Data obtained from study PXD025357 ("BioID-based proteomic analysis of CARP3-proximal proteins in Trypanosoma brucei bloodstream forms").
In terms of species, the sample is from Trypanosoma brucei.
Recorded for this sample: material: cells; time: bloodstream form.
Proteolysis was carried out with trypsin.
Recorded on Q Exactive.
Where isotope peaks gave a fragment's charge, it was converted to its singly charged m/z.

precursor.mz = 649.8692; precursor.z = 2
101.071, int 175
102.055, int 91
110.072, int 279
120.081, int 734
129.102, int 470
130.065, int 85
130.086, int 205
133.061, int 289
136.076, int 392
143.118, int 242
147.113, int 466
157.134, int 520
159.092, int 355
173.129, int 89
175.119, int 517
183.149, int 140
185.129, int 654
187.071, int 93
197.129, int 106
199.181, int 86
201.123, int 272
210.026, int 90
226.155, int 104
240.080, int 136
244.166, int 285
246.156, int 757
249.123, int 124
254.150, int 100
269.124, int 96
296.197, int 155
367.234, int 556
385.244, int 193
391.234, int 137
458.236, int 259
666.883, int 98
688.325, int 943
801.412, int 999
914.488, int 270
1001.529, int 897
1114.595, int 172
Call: AIISLLTEPDAR (very strong)
Formula: C57H99N15O19; Precursor mass error: -0.2 ppm; Protein: E2 ubiquitin-conjugating enzyme (Tb08.12O16.620, Q57YD9); Protein positions: 121-132; Order not shown by the fragments: A1-I2, T7-E8, P9-D10
Annotated peaks:
101.071, int 175 <unknown>
102.055, int 91 <immonium E>
110.072, int 279 <unknown>
120.081, int 734 <unknown>
129.102, int 470 <unknown>
130.065, int 85 <unknown>
130.086, int 205 <unknown>
133.061, int 289 <unknown>
136.076, int 392 <unknown>
143.118, int 242 <unknown>
147.113, int 466 <unknown>
157.134, int 520 <a2>
159.092, int 355 <unknown>
173.129, int 89 <internal IS-CO>
175.119, int 517 <y1>
183.149, int 140 <unknown>
185.129, int 654 <b2>
187.071, int 93 <internal DA>
197.129, int 106 <unknown>
199.181, int 86 <unknown>
201.123, int 272 <internal IS>
210.026, int 90 <unknown>
226.155, int 104 <unknown>
240.080, int 136 <unknown>
244.166, int 285 <unknown>
246.156, int 757 <y2>
249.123, int 124 <unknown>
254.150, int 100 <unknown>
269.124, int 96 <unknown>
296.197, int 155 <unknown>
367.234, int 556 <b4-H2O>
385.244, int 193 <b4>
391.234, int 137 <unknown>
458.236, int 259 <y4>
666.883, int 98 <unknown>
688.325, int 943 <y6>
801.412, int 999 <y7>
914.488, int 270 <y8>
1001.529, int 897 <y9>
1114.595, int 172 <unknown>